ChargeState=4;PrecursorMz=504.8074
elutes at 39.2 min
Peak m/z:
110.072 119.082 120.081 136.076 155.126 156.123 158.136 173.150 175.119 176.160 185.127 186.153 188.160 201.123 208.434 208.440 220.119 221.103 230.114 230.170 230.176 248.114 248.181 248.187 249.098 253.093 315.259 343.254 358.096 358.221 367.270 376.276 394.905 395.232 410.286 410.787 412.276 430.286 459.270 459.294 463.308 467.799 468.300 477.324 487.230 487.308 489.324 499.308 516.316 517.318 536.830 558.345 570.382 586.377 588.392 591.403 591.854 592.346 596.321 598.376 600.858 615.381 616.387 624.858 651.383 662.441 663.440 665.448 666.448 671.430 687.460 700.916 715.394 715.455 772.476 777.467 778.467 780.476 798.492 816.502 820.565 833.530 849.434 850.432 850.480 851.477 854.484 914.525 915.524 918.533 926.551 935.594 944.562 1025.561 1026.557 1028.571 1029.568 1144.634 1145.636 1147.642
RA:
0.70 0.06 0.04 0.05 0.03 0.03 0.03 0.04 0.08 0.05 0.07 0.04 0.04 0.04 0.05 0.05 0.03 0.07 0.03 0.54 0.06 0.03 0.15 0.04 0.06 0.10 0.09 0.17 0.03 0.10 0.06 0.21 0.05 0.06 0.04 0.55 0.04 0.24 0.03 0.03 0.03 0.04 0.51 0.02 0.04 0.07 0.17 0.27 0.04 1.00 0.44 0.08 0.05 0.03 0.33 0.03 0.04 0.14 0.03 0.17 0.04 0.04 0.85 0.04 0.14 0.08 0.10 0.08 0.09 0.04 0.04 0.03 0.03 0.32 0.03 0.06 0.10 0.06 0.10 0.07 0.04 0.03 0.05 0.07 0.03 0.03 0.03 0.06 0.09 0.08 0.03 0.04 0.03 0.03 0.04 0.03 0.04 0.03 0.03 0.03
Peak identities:
ion	m/z
b3	517.318
b4	616.387
Imm-H	110.072
y3^2+	410.787
intact tag	230.170
y4^2+	468.300
y5^2+	536.830
a4	588.392
b5	715.455
b3-H2O	499.308
b2	430.286
y1	376.276
a3	489.324
b1	343.254
b4-H2O	598.376
y7^2+	651.383
y6-NH3^2+	592.346
b6-H2O	798.492
y5^3+	358.221
int. HD	253.093
a1	315.259
b6	816.502
y2^2+	367.270
y6^2+	600.858
y3	820.565
y4	935.594
a5	687.460
int. VT	201.123
y6-H2O^2+	591.854
b2-H2O	412.276
y8^2+	700.916
int. TQ	230.114
b7	944.562
b7-H2O	926.551
y4-H2O^2+	459.294
Interpretation: (tmt)-LSSVVTQHDSK(tmt)K(tmt)
Estimated confidence: 99%
Mods: a TMT 6/10/11-plex tag on the N-terminus, a TMT 6/10/11-plex tag on K11 and a TMT 6/10/11-plex tag on K12 | Chemical formula: C80[13C]12H157N20[15N]3O26 | Cleavages seen: 11 of 11 | Source protein: Tyrosine--tRNA ligase, cytoplasmic (YARS1, P54577) | Taxon: Homo sapiens | Precursor neutral mass: 2015.200 Da | Residues the ladder does not order: none

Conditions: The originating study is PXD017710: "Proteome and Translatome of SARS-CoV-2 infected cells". Sample species: Homo sapiens. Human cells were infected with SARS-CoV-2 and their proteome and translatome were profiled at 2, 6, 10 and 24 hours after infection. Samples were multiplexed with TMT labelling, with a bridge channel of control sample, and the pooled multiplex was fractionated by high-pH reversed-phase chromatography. Recorded for this sample: run type: fraction series; material: cells; fraction: 8. Enzyme: trypsin. Acquisition details: instrument Q Exactive HF, fragmentation HCD.